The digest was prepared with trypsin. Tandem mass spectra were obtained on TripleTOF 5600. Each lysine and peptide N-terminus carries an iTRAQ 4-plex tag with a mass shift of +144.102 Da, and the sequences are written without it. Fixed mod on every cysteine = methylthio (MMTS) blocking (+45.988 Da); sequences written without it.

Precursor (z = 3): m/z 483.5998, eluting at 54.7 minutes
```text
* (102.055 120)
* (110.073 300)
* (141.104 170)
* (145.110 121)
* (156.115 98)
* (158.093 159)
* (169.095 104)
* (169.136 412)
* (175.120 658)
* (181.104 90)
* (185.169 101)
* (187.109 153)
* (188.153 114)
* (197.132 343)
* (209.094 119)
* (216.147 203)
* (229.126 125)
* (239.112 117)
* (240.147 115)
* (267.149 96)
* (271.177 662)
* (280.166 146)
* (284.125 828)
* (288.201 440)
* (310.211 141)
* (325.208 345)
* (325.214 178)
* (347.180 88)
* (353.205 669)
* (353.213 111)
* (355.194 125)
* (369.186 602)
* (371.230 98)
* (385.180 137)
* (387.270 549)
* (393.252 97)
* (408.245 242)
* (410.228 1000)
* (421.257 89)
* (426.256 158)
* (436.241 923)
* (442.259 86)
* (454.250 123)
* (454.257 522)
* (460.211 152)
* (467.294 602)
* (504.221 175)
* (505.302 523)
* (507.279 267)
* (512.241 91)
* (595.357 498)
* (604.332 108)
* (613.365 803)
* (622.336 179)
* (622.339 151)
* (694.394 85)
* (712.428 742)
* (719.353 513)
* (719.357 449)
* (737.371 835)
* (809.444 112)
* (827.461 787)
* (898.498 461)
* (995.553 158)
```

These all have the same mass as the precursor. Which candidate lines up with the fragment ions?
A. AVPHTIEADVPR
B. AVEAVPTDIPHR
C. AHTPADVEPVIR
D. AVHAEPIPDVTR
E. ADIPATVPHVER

It's C: AHTPADVEPVIR. Matched b and y ions per candidate: 2 for A, 2 for B, 14 for C, 2 for D and 2 for E.

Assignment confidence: 0.99
Matched peaks:
* 436.241 = b3-H2O+
* 737.371 = b6+
* 284.125 = int. PAD
* 613.365 = y5+
* 827.461 = y7+
* 712.428 = y6+
* 353.205 = b2+
* 271.177 = y2-NH3+
* 175.120 = y1+
* 369.186 = b6++
* 467.294 = y4-NH3+
* 387.270 = y3+
* 595.357 = y5-H2O+
* 898.498 = y8+
* 719.357 = b6-H2O+
* 288.201 = y2+
* 325.208 = a2+
* 110.073 = imm(H)
* 216.147 = b1+
* 158.093 = y1-NH3+
* 995.553 = y9+
* 426.256 = a3+
* 622.339 = b5+
* 310.211 = int. PVI
* 454.250 = b3+
* 145.110 = cleaved tag
* 102.055 = imm(E)
* 239.112 = int. HT
* 188.153 = a1+
* 809.444 = y7-H2O+
* 604.332 = b5-H2O+
* 267.149 = b4-H2O++